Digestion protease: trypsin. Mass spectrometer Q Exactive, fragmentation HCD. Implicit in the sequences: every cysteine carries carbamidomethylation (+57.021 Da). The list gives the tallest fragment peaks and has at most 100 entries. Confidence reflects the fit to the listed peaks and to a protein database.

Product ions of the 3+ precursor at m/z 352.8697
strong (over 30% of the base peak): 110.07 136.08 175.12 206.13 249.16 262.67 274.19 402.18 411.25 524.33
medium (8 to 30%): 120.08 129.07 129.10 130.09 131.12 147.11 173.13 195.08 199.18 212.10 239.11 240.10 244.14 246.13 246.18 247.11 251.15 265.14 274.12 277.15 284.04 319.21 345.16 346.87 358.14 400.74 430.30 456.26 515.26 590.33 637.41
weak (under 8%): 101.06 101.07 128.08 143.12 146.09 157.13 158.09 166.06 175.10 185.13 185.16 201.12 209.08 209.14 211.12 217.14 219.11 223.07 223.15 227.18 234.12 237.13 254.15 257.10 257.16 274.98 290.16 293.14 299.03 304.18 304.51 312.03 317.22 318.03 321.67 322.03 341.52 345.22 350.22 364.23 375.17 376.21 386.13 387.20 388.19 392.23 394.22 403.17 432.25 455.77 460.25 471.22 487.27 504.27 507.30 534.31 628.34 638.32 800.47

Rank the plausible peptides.
QQYILHVR
ID confidence: 0.99

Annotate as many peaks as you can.
a1+: 101.07
imm H: 110.07
imm Y: 136.08
y1-NH3+: 158.09
y1+: 175.12
internal IL-CO: 199.18
y3++: 206.13
internal HV-CO: 209.14
internal LH-CO: 223.15
internal IL: 227.18
internal HV: 237.13
b2-H2O+: 239.11
b2-NH3+: 240.10
internal YI-CO: 249.16
internal LH: 251.15
y2-NH3+: 257.16
y4++: 262.67
y2+: 274.19
internal YI: 277.15
y5++: 319.21
p-H2O+++: 346.87
internal LHV: 350.22
internal ILH: 364.23
y6-NH3++: 392.23
y3-NH3+: 394.22
y6++: 400.74
b3-H2O+: 402.18
y3+: 411.25
y7-NH3++: 456.26
y4-NH3+: 507.30
b4-H2O+: 515.26
y4+: 524.33
b5-H2O+: 628.34
y5+: 637.41

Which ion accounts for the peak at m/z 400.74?
The ion at m/z 400.74 is y6++, corresponding to the last 6 residues (YILHVR), charge 2+.

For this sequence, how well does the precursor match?
Error in ppm: -0.3 (calculated m/z 352.8698).

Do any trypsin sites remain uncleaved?
None were missed.